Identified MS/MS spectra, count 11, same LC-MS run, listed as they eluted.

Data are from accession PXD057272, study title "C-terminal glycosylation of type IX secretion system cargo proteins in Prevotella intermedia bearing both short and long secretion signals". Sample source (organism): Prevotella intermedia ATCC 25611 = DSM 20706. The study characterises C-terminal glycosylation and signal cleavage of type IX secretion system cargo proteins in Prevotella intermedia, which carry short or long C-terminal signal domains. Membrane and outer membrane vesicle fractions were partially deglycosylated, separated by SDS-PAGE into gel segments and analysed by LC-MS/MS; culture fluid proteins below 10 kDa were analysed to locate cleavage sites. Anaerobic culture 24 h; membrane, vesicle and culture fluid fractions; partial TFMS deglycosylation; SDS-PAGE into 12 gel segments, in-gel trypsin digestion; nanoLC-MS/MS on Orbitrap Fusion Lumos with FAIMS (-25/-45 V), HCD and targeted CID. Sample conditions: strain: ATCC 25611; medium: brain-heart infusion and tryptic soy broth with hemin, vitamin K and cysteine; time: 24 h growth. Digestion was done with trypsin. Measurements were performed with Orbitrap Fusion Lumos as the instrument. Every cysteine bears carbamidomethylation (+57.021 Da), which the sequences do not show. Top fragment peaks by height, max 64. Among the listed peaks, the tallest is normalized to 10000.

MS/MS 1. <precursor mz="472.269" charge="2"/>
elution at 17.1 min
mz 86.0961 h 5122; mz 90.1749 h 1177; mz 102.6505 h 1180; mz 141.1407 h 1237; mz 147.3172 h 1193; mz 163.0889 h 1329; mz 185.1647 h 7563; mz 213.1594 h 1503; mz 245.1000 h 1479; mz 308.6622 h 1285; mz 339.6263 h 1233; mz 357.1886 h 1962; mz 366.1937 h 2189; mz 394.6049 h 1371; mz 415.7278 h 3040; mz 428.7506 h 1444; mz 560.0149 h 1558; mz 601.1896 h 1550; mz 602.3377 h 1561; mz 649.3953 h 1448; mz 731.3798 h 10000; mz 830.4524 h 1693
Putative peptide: IVEGNKQR
ID confidence: 0.90
Peak assignments: y6 (731.3798), a2 (185.1647), imm. L/I (86.0961), y7^2 (415.7278), y6^2 (366.1937), y6-18^2 (357.1886), y7 (830.4524), y5 (602.3377), b2 (213.1594)

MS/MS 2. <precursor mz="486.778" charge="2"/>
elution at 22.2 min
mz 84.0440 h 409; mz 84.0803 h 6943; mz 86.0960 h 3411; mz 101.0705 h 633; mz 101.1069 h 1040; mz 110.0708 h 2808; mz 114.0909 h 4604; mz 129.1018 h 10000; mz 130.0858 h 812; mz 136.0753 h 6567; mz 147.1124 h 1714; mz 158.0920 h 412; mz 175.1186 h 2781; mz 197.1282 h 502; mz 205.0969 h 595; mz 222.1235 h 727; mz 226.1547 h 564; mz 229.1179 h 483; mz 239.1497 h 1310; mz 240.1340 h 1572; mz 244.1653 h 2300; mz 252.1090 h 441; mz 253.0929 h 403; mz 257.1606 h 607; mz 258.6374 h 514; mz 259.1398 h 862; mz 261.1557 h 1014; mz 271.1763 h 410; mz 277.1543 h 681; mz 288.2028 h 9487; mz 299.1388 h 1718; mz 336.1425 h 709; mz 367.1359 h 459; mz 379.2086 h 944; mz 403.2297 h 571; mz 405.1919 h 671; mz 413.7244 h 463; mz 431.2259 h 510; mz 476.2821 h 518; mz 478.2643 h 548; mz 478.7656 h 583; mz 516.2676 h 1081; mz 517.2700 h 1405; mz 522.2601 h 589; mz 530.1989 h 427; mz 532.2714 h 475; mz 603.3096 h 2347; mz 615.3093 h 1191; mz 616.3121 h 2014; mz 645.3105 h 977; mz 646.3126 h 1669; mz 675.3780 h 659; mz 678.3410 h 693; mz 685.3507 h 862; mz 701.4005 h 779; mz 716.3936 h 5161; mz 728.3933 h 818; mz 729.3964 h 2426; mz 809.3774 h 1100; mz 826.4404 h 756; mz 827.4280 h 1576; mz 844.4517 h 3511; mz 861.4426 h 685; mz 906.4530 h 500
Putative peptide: KQLAEDLR
ID confidence: 0.99
Peak assignments: y2 (288.2028), imm. K-17 (84.0803), y6 (716.3936), y7 (844.4517), imm. L/I (86.0960), y1 (175.1186), y5 (603.3096), y7-17 (827.4280), b2-17 (240.1340), b2-18 (239.1497), a1 (101.1069), b6 (685.3507), y7-18 (826.4404), b5-17^2 (277.1543), imm. Q (101.0705), b2 (257.1606), precursor-17^2 13C (478.7656), y3 (403.2297), precursor-17^2 (478.2643), y4 (532.2714), y7-18^2 (413.7244), y1-17 (158.0920), y2-17 (271.1763), imm. E-18 (84.0440)

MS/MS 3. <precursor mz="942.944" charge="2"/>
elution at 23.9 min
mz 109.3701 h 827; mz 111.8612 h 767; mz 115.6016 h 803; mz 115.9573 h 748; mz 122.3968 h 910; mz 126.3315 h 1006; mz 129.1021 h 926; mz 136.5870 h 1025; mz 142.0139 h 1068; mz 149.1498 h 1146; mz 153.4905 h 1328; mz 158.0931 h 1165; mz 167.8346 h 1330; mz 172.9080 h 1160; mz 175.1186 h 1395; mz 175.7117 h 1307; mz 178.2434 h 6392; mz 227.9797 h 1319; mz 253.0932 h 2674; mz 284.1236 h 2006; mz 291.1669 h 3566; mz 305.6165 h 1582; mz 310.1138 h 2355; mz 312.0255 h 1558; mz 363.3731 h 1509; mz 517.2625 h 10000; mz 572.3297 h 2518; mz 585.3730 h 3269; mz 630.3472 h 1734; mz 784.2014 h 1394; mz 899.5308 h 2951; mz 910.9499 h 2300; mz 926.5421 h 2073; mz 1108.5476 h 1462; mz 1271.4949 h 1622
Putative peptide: DHGM(ox)KNQIEGELPEGSK
ID confidence: 0.90
Peak assignments: y5 (517.2625), y3 (291.1669), b2 (253.0932), b3 (310.1138), precursor-64^2 (910.9499), PEG internal (284.1236), y6 (630.3472), y1-18 (129.1021)

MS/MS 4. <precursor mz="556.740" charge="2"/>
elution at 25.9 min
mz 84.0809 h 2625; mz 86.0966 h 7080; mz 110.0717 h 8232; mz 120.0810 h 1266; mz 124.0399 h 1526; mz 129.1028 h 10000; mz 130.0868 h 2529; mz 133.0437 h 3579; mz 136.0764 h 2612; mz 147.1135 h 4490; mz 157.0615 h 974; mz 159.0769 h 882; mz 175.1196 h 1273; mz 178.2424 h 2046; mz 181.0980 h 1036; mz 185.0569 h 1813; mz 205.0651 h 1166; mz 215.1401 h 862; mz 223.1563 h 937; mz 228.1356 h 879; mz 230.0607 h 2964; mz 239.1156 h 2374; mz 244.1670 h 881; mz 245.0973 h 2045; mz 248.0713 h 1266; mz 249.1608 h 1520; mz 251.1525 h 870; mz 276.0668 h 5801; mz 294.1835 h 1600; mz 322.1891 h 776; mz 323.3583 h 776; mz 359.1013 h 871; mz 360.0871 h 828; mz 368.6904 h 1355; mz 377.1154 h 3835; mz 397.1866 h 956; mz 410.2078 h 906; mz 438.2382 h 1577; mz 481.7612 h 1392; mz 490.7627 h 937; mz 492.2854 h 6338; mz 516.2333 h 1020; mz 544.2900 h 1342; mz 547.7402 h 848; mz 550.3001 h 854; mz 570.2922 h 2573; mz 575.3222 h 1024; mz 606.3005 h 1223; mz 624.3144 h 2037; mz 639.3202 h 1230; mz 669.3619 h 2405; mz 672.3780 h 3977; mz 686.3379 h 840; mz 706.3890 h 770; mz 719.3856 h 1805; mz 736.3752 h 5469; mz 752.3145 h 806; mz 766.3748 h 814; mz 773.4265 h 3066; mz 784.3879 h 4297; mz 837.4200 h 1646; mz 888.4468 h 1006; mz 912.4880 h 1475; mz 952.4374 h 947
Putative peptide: CDTPM(ox)PTFK
ID confidence: 0.99
Peak assignments: y1-18 (129.1028), y4 (492.2854), b2 (276.0668), y6 (736.3752), y1 (147.1135), y6-64 (672.3780), b3 (377.1154), a1 (133.0437), y7-64 (773.4265), imm. K-17 (84.0809), y1-17 (130.0868), y7 (837.4200), y2 (294.1835), y6^2 (368.6904), imm. F (120.0810), a2 (248.0713), y5 (639.3202), y5-64 (575.3222), y8-64 (888.4468), y7-18^2 (410.2078), b3-18 (359.1013), precursor-18^2 (547.7402)

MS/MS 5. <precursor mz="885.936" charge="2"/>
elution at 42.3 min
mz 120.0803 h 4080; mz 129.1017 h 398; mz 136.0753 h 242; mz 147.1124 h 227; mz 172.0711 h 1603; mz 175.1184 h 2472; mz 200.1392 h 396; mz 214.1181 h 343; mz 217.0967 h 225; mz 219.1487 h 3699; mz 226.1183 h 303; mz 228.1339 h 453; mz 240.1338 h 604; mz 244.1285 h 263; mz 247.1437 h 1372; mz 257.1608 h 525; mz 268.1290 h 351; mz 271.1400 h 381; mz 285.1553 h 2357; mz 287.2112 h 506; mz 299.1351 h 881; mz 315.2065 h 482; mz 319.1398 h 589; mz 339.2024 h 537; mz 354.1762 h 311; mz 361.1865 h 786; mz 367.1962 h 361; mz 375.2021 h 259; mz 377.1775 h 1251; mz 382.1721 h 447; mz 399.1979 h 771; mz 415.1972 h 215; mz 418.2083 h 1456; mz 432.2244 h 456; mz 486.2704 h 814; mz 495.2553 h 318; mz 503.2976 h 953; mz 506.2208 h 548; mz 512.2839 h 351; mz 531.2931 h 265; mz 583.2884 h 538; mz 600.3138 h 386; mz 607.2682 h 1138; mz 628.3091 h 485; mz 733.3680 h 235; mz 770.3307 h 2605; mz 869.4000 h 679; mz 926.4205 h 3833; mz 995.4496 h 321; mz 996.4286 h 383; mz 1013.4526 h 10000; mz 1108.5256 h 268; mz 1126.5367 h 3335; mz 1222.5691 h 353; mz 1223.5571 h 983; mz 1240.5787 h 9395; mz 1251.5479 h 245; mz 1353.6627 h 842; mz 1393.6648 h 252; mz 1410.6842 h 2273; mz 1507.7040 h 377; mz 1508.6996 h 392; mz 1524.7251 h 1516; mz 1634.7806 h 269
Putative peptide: FVNGINISGVYTESDR
ID confidence: 0.99
Peak assignments: y9 (1013.4526), y11 (1240.5787), imm. F (120.0803), y8 (926.4205), a2 (219.1487), y10 (1126.5367), y6 (770.3307), y1 (175.1184), NGI internal (285.1553), y13 (1410.6842), NG internal (172.0711), y14 (1524.7251), b4 (418.2083), b2 (247.1437), y3 (377.1775), y5 (607.2682), y11-17 (1223.5571), a5 (503.2976), y12 (1353.6627), b3 (361.1865), NGIN internal (399.1979), y7 (869.4000), y4 (506.2208), b6-17 (628.3091), IN internal (228.1339), IN-28 internal (200.1392), y14-17 13C (1508.6996), y9-17 (996.4286), VNG internal (271.1400), y14-17 (1507.7040), y11-18 (1222.5691), VN internal (214.1181), y9-18 (995.4496), SGV-18 internal (226.1183), y10-18 (1108.5256), b5 (531.2931), SGV internal (244.1285), y13-17 (1393.6648), imm. Y (136.0753)

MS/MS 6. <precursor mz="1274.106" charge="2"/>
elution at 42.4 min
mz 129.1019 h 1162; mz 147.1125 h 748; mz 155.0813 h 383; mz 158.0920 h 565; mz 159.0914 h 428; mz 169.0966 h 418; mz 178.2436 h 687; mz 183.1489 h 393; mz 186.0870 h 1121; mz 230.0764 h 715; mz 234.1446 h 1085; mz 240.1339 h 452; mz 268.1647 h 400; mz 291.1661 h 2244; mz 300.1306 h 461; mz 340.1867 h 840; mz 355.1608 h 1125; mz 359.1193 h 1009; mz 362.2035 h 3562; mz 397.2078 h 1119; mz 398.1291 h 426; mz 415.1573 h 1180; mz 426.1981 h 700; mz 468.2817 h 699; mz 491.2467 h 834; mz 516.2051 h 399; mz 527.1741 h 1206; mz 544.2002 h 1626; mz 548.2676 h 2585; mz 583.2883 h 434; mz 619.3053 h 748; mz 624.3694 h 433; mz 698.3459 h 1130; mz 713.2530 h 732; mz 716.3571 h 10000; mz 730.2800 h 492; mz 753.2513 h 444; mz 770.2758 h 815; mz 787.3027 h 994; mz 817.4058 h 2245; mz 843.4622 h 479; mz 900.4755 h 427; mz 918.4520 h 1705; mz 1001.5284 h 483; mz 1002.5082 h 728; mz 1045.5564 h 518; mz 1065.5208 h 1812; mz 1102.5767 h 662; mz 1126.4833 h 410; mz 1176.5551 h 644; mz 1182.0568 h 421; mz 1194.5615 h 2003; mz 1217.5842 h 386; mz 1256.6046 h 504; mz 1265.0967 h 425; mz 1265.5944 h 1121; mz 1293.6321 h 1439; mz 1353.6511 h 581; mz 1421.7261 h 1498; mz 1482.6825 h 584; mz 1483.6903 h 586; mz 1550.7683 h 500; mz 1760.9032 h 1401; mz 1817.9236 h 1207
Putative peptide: NANDEWGPLEKVEFTTPAGEAGSK
ID confidence: 0.99
Peak assignments: y8 (716.3571), y4 (362.2035), y6 (548.2676), y9 (817.4058), y3 (291.1661), y12 (1194.5615), y11 (1065.5208), y10 (918.4520), b5 (544.2002), y14 (1421.7261), y13 (1293.6321), y17 (1760.9032), y18 (1817.9236), b5-17 (527.1741), b4 (415.1573), y1-18 (129.1019), y8-18 (698.3459), PAGE internal (355.1608), b2 (186.0870), precursor-17^2 (1265.5944), GPLE internal (397.2078), y2 (234.1446), NDE internal (359.1193), b7 (787.3027), PLE internal (340.1867), y5 (491.2467), b7-17 (770.2758), y1 (147.1125), y7 (619.3053), b6-17 (713.2530), y19^2 (1002.5082), ND internal (230.0764), PAGEA internal (426.1981), PLEK internal (468.2817), y12-18 (1176.5551), b13 13C (1483.6903), b13 (1482.6825), b12 (1353.6511), a2 (158.0920), y15 (1550.7683), b6 (730.2800), b3 (300.1306), imm. W (159.0914), b4-17 (398.1291), precursor-18^2 (1265.0967), PA internal (169.0966), b10 (1126.4833), GPL internal (268.1647), a5 (516.2051), GP internal (155.0813)

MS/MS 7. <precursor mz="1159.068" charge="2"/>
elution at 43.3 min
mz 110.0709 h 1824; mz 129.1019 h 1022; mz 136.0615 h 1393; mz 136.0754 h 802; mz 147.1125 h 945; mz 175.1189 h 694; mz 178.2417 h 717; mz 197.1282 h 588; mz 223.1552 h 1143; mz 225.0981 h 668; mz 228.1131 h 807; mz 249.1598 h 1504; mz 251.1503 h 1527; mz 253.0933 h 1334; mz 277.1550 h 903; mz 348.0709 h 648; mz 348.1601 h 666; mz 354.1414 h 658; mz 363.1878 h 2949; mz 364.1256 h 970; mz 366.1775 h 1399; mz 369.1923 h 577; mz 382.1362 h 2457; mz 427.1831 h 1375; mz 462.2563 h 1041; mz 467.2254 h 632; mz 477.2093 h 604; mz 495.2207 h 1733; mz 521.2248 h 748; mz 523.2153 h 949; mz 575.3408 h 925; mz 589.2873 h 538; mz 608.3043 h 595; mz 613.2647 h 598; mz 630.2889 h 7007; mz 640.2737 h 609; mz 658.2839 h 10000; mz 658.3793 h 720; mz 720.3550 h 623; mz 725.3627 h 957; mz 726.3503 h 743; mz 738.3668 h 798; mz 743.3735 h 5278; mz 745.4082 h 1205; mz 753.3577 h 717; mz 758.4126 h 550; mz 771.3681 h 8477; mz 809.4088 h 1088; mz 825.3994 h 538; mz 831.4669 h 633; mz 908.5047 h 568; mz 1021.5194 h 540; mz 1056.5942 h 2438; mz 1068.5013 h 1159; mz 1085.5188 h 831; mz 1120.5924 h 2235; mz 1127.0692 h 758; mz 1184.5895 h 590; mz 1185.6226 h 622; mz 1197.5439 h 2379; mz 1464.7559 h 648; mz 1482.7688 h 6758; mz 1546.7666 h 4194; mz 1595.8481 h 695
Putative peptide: YIEDHLPAEEPTLSM(ox)LVSEK
ID confidence: 0.99
Peak assignments: b5 (658.2839), b6 (771.3681), a5 (630.2889), y14-64 (1482.7688), a6 (743.3735), y14 (1546.7666), y3 (363.1878), EDH internal (382.1362), y10-64 (1056.5942), b10 (1197.5439), y10 (1120.5924), imm. H (110.0709), IEDH internal (495.2207), HL internal (251.1503), a2 (249.1598), DHL internal (366.1775), PAEE internal (427.1831), DH internal (253.0933), y7-64 (745.4082), b9 (1068.5013), HL-28 internal (223.1552), y7 (809.4088), y4 (462.2563), y1-18 (129.1019), EDH-18 internal (364.1256), y13^2 (725.3627), y1 (147.1125), y5 (575.3408), b2 (277.1550), imm. Y (136.0754), precursor-64^2 (1127.0692), b4 (521.2248), y6-64 (658.3793), b6-18 (753.3577), y15-64 (1595.8481), DH-28 internal (225.0981), LSM(ox) internal (348.1601), b5-18 (640.2737)

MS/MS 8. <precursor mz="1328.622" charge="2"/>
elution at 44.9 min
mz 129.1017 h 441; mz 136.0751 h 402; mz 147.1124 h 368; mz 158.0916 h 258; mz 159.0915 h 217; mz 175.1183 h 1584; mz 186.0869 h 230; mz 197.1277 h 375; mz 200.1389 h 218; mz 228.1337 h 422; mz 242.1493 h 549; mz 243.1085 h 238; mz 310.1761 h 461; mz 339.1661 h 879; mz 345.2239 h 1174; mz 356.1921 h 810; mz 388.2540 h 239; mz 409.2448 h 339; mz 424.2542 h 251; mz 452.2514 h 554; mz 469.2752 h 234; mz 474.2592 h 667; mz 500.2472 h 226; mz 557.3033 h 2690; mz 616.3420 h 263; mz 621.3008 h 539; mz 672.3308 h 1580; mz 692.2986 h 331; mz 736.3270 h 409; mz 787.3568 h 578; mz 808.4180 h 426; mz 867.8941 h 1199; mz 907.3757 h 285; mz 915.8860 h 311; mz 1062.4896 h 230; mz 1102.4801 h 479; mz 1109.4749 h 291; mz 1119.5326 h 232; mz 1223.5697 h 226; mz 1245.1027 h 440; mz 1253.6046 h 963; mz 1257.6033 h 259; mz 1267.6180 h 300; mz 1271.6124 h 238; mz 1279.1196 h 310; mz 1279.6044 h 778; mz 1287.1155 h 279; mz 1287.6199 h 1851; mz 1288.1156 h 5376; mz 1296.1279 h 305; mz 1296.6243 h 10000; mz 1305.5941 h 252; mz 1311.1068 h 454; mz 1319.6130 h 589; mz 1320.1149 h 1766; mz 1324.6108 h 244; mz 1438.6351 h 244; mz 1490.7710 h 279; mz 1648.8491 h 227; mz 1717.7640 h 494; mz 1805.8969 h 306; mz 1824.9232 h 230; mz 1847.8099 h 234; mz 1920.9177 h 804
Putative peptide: QLNLFLEGQQYRWEDDM(ox)EAVR
ID confidence: 0.99
Peak assignments: precursor-64^2 (1296.6243), y5-64 (557.3033), precursor-17^2 (1320.1149), y1 (175.1183), y6-64 (672.3308), y3 (345.2239), b3-17 (339.1661), b3 (356.1921), b15 (1920.9177), precursor-18^2 (1319.6130), y7-64 (787.3568), b4-17 (452.2514), b2 (242.1493), y5 (621.3008), y9-64 (1102.4801), y6 (736.3270), imm. Y (136.0751), b14 (1805.8969), b12 (1490.7710), b5 (616.3420), y1-17 (158.0916), b4 (469.2752), imm. W (159.0915)

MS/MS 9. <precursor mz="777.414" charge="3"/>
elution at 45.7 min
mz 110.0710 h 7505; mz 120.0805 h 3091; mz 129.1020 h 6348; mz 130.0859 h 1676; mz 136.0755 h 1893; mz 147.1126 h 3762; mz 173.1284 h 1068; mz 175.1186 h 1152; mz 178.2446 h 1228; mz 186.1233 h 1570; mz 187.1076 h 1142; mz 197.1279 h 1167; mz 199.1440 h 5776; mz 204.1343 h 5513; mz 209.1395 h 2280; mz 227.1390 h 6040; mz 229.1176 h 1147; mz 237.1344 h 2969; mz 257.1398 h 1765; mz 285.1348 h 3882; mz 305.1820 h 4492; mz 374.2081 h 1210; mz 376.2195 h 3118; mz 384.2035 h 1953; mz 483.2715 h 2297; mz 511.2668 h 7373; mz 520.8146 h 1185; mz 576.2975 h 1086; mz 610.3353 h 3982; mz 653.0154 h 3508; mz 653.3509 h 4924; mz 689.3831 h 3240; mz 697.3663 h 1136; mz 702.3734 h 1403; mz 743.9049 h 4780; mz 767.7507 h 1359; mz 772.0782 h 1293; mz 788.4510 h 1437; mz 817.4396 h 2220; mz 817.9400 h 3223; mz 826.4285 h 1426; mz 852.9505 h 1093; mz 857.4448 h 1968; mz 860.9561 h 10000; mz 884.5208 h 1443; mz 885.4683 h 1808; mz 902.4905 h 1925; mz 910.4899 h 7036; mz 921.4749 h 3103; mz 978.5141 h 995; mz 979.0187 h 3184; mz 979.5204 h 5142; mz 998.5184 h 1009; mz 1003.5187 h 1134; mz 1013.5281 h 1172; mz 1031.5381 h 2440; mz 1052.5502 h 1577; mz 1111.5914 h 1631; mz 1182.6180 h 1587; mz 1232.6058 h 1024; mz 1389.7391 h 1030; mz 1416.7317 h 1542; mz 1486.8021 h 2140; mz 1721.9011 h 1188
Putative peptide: SLKEQGEIIDSVENVLNDSIK
ID confidence: 0.90
Peak assignments: y1-18 (129.1020), y1 (147.1126), y6 (689.3831), y9 (1031.5381), y8 (902.4905), b8 (885.4683), y1-17 (130.0859), y7 (788.4510), y9-18 (1013.5281), y5 (576.2975), a2 (173.1284)

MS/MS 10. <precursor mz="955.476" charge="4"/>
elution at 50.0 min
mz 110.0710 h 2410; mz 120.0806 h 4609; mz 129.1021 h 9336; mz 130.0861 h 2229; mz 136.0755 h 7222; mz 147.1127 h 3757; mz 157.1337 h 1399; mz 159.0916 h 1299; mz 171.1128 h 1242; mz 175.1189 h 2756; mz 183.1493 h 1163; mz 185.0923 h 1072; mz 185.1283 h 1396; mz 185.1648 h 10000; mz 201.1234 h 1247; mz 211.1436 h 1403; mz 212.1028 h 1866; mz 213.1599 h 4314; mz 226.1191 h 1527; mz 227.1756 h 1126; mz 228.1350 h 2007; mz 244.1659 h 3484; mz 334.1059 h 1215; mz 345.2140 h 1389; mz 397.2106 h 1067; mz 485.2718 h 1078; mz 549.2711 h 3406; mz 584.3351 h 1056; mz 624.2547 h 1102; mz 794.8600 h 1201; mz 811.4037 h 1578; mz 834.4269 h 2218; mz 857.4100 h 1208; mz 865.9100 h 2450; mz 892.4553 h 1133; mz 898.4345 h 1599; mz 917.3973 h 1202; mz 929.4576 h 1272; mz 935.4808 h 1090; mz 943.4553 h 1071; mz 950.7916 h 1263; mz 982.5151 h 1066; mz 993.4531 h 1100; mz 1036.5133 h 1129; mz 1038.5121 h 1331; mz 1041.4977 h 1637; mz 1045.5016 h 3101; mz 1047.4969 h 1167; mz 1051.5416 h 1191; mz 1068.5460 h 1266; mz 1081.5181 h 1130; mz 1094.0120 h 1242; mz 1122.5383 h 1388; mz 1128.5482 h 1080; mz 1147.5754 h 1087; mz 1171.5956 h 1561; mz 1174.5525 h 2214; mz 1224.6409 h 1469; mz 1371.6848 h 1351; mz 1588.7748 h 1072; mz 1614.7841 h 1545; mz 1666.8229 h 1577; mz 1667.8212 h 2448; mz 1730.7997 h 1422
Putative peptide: VLGTTDGAQTDLDGKFELKVPAGAM(ox)LEFSYVGM(ox)TPK
ID confidence: 0.90
Peak assignments: a2 (185.1648), y1-18 (129.1021), imm. Y (136.0755), imm. F (120.0806), b2 (213.1599), y1 (147.1127), y2 (244.1659), y5 (549.2711), y9 (1045.5016), y16^2 (865.9100), y16-64 13C (1667.8212), y1-17 (130.0861), y10 (1174.5525), y8 (898.4345), y7 (811.4037), y16-64 (1666.8229), PAG internal (226.1191), y16 (1730.7997), y3 (345.2140), LG internal (171.1128), y5-64 (485.2718)

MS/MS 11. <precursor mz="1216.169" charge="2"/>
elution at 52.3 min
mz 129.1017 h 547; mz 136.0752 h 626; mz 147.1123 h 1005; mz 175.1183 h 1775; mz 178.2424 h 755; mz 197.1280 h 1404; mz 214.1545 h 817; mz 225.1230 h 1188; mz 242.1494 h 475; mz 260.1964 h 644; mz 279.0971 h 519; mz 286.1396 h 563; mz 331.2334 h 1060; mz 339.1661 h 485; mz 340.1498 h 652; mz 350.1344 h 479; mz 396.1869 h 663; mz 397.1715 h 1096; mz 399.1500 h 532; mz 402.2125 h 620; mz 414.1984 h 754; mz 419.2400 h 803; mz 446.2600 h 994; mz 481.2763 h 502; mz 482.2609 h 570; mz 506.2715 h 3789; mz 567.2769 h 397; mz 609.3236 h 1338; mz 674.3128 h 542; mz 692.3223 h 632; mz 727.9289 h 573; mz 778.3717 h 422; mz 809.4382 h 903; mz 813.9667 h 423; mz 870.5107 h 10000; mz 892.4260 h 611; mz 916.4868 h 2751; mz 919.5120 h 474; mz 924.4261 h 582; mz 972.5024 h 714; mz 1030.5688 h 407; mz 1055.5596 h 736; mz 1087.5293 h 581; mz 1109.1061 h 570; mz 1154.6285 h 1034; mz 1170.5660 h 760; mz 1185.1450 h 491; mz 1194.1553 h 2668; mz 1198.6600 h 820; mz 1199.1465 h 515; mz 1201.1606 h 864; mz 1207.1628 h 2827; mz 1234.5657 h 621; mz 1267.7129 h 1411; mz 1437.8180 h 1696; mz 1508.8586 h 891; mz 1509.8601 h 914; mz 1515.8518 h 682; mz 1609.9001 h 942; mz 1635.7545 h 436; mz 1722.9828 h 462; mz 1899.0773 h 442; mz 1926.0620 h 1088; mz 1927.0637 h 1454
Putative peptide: ITGTGFDLTAGIIVRPALESPFR
ID confidence: 0.90
Peak assignments: y16^2 (870.5107), y4 (506.2715), precursor-18^2 (1207.1628), y8 (916.4868), y1 (175.1183), y13-17 (1437.8180), b19 13C (1927.0637), y11-17 (1267.7129), b2-18 (197.1280), b19 (1926.0620), y10-17 (1154.6285), y15-17 (1609.9001), y14-17 13C (1509.8601), y14-17 (1508.8586), y3 (419.2400), y9-17 (1055.5596), b15 (1515.8518), b7 (692.3223), y3-17 (402.2125), y13^2 (727.9289), y21^2 (1109.1061), b7-18 (674.3128), AGI internal (242.1494), y17-17^2 (919.5120), y16-17 (1722.9828), y15^2 (813.9667)